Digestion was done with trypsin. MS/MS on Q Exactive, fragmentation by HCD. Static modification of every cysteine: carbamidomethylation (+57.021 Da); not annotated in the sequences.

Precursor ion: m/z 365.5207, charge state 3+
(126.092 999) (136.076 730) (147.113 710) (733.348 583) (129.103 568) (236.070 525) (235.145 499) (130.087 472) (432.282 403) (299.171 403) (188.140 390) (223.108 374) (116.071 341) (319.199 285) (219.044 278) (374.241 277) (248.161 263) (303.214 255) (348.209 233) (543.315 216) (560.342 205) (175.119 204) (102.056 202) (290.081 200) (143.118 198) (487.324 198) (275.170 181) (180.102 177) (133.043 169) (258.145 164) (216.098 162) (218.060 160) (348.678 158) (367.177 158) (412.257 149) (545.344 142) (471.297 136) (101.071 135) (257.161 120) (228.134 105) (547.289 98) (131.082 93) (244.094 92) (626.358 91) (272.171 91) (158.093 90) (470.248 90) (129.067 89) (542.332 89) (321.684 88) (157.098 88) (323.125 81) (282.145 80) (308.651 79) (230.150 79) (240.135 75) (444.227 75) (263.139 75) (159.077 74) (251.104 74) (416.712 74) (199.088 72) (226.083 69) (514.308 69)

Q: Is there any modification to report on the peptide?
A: No modifications to list.

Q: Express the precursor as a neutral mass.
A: Neutral mass = 3 × (m/z − 1.00728) = 1093.540 Da.

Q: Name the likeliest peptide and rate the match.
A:
1. VYVGEEDKR (confidence 95%)

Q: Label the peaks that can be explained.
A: [(102.056, "imm(E)"), (136.076, "imm(Y)"), (158.093, "y1-NH3"), (175.119, "y1"), (235.145, "a2"), (263.139, "b2"), (303.214, "y2"), (367.177, "y6++"), (416.712, "y7++"), (547.289, "y4"), (733.348, "y6")]